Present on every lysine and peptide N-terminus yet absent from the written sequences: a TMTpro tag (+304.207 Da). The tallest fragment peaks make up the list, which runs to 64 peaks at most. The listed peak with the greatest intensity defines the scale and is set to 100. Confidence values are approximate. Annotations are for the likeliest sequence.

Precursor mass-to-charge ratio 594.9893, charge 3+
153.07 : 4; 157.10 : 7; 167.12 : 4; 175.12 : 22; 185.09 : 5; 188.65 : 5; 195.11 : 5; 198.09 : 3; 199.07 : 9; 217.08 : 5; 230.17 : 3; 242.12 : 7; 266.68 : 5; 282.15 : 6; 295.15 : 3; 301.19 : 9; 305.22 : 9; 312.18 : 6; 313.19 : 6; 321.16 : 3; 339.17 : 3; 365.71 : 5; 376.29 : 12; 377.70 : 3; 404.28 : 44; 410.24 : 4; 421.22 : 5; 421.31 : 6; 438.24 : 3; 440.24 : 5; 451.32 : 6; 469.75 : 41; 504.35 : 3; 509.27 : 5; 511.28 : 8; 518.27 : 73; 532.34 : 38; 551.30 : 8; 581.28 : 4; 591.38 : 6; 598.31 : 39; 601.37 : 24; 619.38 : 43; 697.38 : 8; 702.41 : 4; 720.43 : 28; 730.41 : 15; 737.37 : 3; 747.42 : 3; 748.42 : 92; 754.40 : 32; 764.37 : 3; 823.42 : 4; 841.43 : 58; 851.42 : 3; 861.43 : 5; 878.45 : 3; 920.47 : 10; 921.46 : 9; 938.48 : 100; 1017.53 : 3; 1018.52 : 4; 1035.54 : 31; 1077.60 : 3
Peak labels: y(1) = 175.12 | y(2) = 312.18 | y(3) = 440.24 | y(4) = 511.28 | y(5) = 598.31 | y(6) = 697.38 | y(7) = 754.40 | y(7)++ = 377.70 | y(8) = 841.43 | y(8)++ = 421.22 | y(9) = 938.48 | y(9)++ = 469.75 | y(10) = 1035.54 | y(10)++ = 518.27 | b(1) = 404.28 | b(2) = 532.34 | b(3) = 619.38 | b(4) = 748.42 | y(2)-NH3 = 295.15 | y(5)-NH3 = 581.28 | y(7)-NH3 = 737.37 | y(8)-H2O = 823.42 | y(9)-H2O = 920.47 | y(9)-NH3 = 921.46 | y(10)-H2O = 1017.53 | y(10)-NH3 = 1018.52 | y(10)-H2O++ = 509.27 | b(3)-H2O = 601.37 | b(4)-H2O = 730.41 | a(1) = 376.29 | a(2) = 504.35 | a(3) = 591.38 | a(4) = 720.43 | int. GV = 157.10 | int. PP-CO = 167.12 | int. PS = 185.09 | int. PP = 195.11 | int. SE-H2O = 199.07 | int. SE = 217.08 | int. PSG = 242.12 | int. PPS = 282.15 | int. PPSG = 339.17 | int. PPSGV = 438.24 | tag ion = 305.22
Possible identities:
* VQSEPPSGVSAQHR (0.99)
PTMs: only the fixed ones; Formula: C69[13C]7H124N22[15N]2O25; Theoretical neutral mass: 1781.9345 Da; Error: +6.5 ppm; Intensity explained: 91%; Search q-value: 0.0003; Neutral mass: 1781.946 Da; Residues whose order the peaks leave open: none

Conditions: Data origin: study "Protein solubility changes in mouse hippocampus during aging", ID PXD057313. This sample is of Mus musculus origin. Sample conditions: run type: fraction series; material: hippocampus; fraction: 27. Proteins were proteolysed with trypsin. Note that the data were acquired on Orbitrap Exploris 480 with HCD fragmentation.